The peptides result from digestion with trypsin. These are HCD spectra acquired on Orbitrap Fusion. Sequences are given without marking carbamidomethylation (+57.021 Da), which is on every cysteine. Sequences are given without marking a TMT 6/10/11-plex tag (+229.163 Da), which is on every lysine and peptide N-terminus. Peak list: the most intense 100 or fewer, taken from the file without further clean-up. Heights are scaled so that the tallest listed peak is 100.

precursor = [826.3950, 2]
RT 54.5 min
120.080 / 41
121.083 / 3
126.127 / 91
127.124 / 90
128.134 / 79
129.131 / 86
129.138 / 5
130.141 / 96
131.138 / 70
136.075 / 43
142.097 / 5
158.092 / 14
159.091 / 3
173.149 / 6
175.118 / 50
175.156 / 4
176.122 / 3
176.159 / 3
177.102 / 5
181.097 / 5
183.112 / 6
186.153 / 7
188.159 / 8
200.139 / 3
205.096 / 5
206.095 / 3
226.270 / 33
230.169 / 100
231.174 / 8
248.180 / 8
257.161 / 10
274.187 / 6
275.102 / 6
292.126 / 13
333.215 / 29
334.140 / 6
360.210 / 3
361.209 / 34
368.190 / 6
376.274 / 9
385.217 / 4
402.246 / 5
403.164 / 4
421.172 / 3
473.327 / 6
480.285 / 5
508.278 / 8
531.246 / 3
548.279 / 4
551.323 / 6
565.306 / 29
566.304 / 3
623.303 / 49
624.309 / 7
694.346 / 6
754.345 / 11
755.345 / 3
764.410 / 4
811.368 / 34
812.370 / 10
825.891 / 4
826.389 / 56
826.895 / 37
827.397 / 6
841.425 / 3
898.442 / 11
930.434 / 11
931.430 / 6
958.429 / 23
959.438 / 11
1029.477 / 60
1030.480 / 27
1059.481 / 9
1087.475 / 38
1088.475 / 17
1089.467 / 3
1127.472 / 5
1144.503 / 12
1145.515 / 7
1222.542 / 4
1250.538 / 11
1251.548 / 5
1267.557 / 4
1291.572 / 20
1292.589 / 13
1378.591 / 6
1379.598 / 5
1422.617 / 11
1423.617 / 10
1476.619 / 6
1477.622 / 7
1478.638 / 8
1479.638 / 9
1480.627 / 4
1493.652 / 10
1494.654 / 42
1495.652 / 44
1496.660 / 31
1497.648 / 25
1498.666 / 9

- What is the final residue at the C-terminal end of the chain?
  Residue: arginine (R).

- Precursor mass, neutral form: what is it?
  The expression (m/z − 1.00728) × 2 evaluates to 1650.775 Da.

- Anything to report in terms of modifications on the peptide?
  None to report.

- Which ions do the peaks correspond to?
    175.118 y1
  274.187 y2
  402.246 y3
  565.306 y4
  694.346 y5
  841.425 y6
  898.442 y7
  1029.477 y8
  1144.503 y9
  1291.572 y10
  361.209 b1
  508.278 b2
  623.303 b3
  754.345 b4
  811.368 b5
  958.429 b6
  1087.475 b7
  1250.538 b8
  1378.591 b9
  158.092 y1-17
  257.161 y2-17
  385.217 y3-17
  548.279 y4-17
  1127.472 y9-17
  333.215 a1
  480.285 a2
  930.434 a6
  1059.481 a7
  1222.542 a8
  826.389 parent^2
  177.102 GF-28 internal
  205.096 GF internal
  292.126 YQ internal
  334.140 GFE internal
  421.172 EYQ internal
  120.080 F immonium
  136.075 Y immonium
  230.169 intact tag
  126.127 reporter ion
  127.124 reporter ion
  128.134 reporter ion
  129.131 reporter ion
  129.138 reporter ion
  130.141 reporter ion
  131.138 reporter ion
  121.083 F immonium M+1
  176.122 y1 M+1
  231.174 intact tag M+1
  624.309 b3 M+1
  755.345 b4 M+1
  812.370 b5 M+1
  826.895 parent^2 M+1
  827.397 parent^2 M+2
  931.430 a6 M+1
  959.438 b6 M+1
  1030.480 y8 M+1
  1088.475 b7 M+1
  1145.515 y9 M+1
  1251.548 b8 M+1
  1379.598 b9 M+1

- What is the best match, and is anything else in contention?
  MFDMGFEYQVR 99%

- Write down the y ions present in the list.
  y1, y2, y3, y4, y5, y6, y7, y8, y9 and y10.

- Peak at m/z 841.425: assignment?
  The peak at m/z 841.425 is assigned to y6, which represents the last 6 residues (FEYQVR), charge 1+.

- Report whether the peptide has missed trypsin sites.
  Zero.

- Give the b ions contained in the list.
  b1, b2, b3, b4, b5, b6, b7, b8 and b9.